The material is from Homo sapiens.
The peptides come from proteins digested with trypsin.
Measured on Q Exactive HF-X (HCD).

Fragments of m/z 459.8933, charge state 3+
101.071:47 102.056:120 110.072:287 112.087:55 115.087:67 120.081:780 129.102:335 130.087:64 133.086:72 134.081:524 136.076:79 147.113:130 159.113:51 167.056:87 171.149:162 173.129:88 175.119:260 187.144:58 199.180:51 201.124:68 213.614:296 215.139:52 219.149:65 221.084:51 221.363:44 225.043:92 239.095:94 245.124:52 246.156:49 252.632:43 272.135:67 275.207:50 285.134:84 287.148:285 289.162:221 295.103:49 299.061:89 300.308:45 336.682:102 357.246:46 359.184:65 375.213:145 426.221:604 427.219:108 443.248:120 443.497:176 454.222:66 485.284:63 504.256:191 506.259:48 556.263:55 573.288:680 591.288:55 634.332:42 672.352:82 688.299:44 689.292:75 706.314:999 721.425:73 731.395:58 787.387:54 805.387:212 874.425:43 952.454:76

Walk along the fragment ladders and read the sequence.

Precursor neutral mass is 1376.658 Da (m/z 459.8933, charge state 3+).

With water plus a proton (19.018) as the starting point, the y ladder from the C-terminus reads:
y1 175.119: +156.101 = R
y2 289.162: +114.043 = N
y3 426.221: +137.059 = H
y4 573.288: +147.067 = F
y5 672.352: +99.064 = V
y6 787.387: +115.035 = D
The whole peptide (MH+) lies 590.28 above the last y ion, matching an open gap

In the b series, reading runs from the N-terminus and begins at a proton (1.007):
b ion 375.213: +374.206 = an open gap
b ion 504.256: +129.043 = E
b ion 591.288: +87.032 = S
b ion 706.314: +115.026 = D
b ion 805.387: +99.073 = V
b ion 952.454: +147.067 = F
The gap from the last b ion to the whole peptide (MH+, less water) is 407.20, which corresponds to an open gap

Reading, N- to C-terminus: [374.206]ESDVFHNR (unresolved stretches are given as masses).

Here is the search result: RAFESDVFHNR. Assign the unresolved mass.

Gap 374.206 -> RAF (374.207)
Its calculated mass is 1376.659 Da, and the precursor gives 1376.658.

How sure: 0.99
What each peak is: 102.06: imm(E), 110.07: imm(H), 112.09: imm(R-NH3), 120.08: imm(F), 175.12: y(1), 213.61: y(3)(2+), 252.63: b(4)(2+), 272.14: y(2)-NH3, 285.13: internal FH, 287.15: y(4)(2+), 289.16: y(2), 336.68: y(5)(2+), 375.21: b(3), 426.22: y(3), 454.22: precursor-NH3(3+), 504.26: b(4), 556.26: y(4)-NH3, 573.29: y(4), 591.29: b(5), 672.35: y(5), 688.30: b(6)-H2O, 689.29: b(6)-NH3, 706.31: b(6), 787.39: y(6), 805.39: b(7), 952.45: b(8)